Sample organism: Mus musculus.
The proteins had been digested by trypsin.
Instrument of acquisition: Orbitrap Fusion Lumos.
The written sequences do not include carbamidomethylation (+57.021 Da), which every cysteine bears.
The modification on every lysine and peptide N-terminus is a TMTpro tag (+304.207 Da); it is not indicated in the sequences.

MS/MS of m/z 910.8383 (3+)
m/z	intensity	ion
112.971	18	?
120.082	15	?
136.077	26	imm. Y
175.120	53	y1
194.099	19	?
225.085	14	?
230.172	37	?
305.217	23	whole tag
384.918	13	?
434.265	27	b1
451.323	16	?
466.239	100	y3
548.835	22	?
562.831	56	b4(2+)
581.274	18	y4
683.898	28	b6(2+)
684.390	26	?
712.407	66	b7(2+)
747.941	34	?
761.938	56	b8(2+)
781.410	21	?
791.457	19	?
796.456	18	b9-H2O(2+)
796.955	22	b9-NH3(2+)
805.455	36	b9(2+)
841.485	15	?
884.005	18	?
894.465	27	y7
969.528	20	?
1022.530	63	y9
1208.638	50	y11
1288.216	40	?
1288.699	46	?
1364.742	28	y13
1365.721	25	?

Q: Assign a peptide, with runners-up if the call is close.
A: EKEEIEGVSVGAILSDYQR
Estimated confidence: almost certain, 99%